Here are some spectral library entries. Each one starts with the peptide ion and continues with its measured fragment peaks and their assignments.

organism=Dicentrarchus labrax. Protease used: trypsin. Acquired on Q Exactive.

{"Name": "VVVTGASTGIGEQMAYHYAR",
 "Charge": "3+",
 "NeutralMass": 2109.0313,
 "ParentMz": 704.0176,
 "MZ": [159.076, 171.076, 171.112, 171.149, 173.128, 175.119, 183.077, 186.087, 187.072, 199.135, 199.144, 201.123, 227.139, 230.113, 240.134, 246.156, 258.108, 258.145, 272.160, 287.135, 298.212, 299.135, 301.188, 317.145, 329.181, 385.209, 409.219, 439.193, 459.257, 527.187, 546.278, 588.298, 613.274, 670.319, 671.352, 698.325, 709.341, 735.351, 735.832, 749.353, 780.380, 786.366, 787.090, 792.369, 856.398, 885.428, 906.920, 911.424, 956.463, 1022.457, 1039.479, 1148.517, 1168.514, 1208.522, 1225.541, 1301.616, 1338.629, 1341.626, 1395.646, 1496.695, 1583.732, 1585.721, 1890.197, 2139.494],
 "height": [11, 8, 5, 100, 11, 16, 4, 4, 6, 5, 93, 22, 4, 6, 10, 13, 4, 8, 5, 4, 7, 9, 4, 5, 8, 4, 21, 8, 4, 4, 25, 5, 5, 4, 10, 6, 28, 10, 4, 4, 31, 4, 5, 5, 6, 4, 10, 23, 4, 5, 23, 4, 15, 5, 80, 4, 10, 4, 22, 11, 5, 5, 4, 4],
 "label": ["internal TG", "", "internal GI", "a2", "internal VT-CO", "y1", "", "", "internal GE", "", "b2", "internal VT", "", "internal TGA", "internal VTG-H2O", "y2", "internal EQ", "internal VTG", "internal TGI", "", "b3", "", "", "internal TGAS", "internal VTGA", "", "y3", "", "", "", "y4", "", "y10++", "", "", "y12++", "y5", "", "", "", "y6", "", "", "y14++", "y16++", "", "y17++", "y7", "y18++", "y8-NH3", "y8", "", "y9", "y10-NH3", "y10", "", "y11", "", "y12", "y13", "y14", "", "", ""]}
Est. probability: 99%

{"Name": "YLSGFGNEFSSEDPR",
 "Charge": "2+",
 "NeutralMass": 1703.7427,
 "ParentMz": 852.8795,
 "MZ": [119.049, 120.081, 136.076, 138.055, 140.082, 158.092, 175.119, 201.124, 205.097, 249.160, 254.161, 255.145, 272.172, 277.155, 292.129, 351.207, 364.187, 377.219, 379.201, 446.167, 540.282, 574.226, 575.208, 592.236, 603.272, 690.305, 837.373, 966.417, 1080.458, 1137.481, 1284.545, 1285.567, 1341.569, 1428.602],
 "height": [1, 8, 28, 1, 1, 1, 10, 2, 1, 21, 3, 4, 100, 7, 3, 2, 2, 1, 1, 2, 1, 1, 2, 1, 3, 6, 8, 3, 3, 8, 2, 1, 2, 5],
 "label": ["", "immonium F", "immonium Y", "", "", "y1-NH3", "y1", "internal LS", "internal GF", "a2", "y2-H2O", "y2-NH3", "y2", "b2", "internal SGF", "", "b3", "", "", "", "", "", "", "", "y5", "y6", "y7", "y8", "y9", "y10", "y11", "", "y12", "y13"]}
Est. probability: 99%

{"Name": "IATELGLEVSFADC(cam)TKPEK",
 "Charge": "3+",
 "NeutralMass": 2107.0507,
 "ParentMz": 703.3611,
 "MZ": [147.113, 157.134, 159.091, 171.113, 175.119, 183.113, 185.128, 187.107, 188.074, 199.181, 201.123, 204.134, 213.087, 215.139, 217.182, 228.134, 229.117, 231.098, 233.095, 237.123, 241.154, 242.113, 242.149, 243.134, 261.090, 276.155, 286.140, 300.156, 312.155, 330.111, 333.187, 341.193, 343.162, 348.122, 373.208, 375.237, 415.219, 429.180, 456.244, 504.277, 587.337, 603.346, 616.318, 715.388, 731.403, 762.376, 770.866, 772.411, 797.476, 842.439, 859.464, 871.478, 925.493, 934.492, 948.447, 958.530, 1057.595, 1095.511, 1118.542, 1144.630, 1182.546, 1281.613, 1382.655, 1540.724],
 "height": [58, 91, 15, 100, 39, 17, 71, 17, 22, 20, 50, 17, 18, 22, 16, 60, 19, 25, 32, 22, 18, 16, 43, 18, 44, 15, 55, 30, 15, 27, 22, 61, 18, 19, 24, 16, 15, 18, 19, 20, 21, 20, 49, 20, 32, 21, 17, 98, 32, 18, 65, 35, 17, 14, 21, 77, 22, 19, 57, 50, 38, 45, 24, 20],
 "label": ["y1", "a2", "", "", "", "", "b2", "y3++", "", "", "", "", "", "", "", "", "", "", "", "", "", "", "y4-H2O++", "", "", "y2", "", "internal ELG", "", "", "", "", "", "", "y3", "", "b4", "", "internal TKPE", "", "", "", "", "", "", "y6", "", "", "", "", "", "", "", "", "y8", "", "", "y9", "", "", "y10", "y11", "", ""]}
Est. probability: 99%

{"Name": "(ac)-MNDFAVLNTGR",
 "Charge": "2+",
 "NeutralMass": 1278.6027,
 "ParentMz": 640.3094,
 "MZ": [98.061, 101.071, 102.055, 104.053, 110.072, 120.081, 129.102, 130.065, 130.086, 136.076, 146.063, 147.113, 157.134, 158.092, 159.091, 165.102, 171.113, 173.128, 174.058, 175.119, 184.072, 185.129, 187.144, 201.123, 202.082, 204.134, 213.050, 215.139, 219.113, 229.155, 230.077, 232.140, 248.160, 276.134, 285.134, 288.101, 316.162, 332.125, 333.188, 375.133, 377.145, 386.102, 403.128, 430.204, 447.231, 448.182, 505.175, 522.201, 533.171, 543.289, 550.197, 560.315, 621.232, 642.356, 659.383, 713.390, 730.420, 753.422, 775.350, 877.490, 918.372, 992.516, 1003.492, 1004.488],
 "height": [6, 6, 6, 21, 10, 73, 19, 5, 8, 10, 34, 13, 9, 6, 8, 12, 4, 5, 45, 15, 4, 7, 4, 5, 19, 6, 6, 5, 4, 5, 65, 7, 5, 13, 4, 17, 5, 8, 8, 6, 14, 5, 60, 8, 39, 4, 12, 7, 6, 5, 29, 100, 13, 4, 78, 4, 91, 4, 4, 34, 9, 13, 7, 7],
 "label": ["", "", "", "immonium M", "", "immonium F", "", "", "", "", "a1", "", "", "y1-NH3", "", "", "internal AV", "", "b1", "y1", "", "", "", "", "internal ND-CO", "", "", "", "internal FA", "", "internal ND", "y2", "", "", "", "b2", "y3-NH3", "", "y3", "a3", "internal NDF", "b3-NH3", "b3", "y4-NH3", "y4", "internal NDFA", "", "a4", "b4-NH3", "y5-NH3", "b4", "y5", "b5", "y6-NH3", "y6", "y7-NH3", "y7", "", "", "y8", "", "y9", "", ""]}
Est. probability: 99%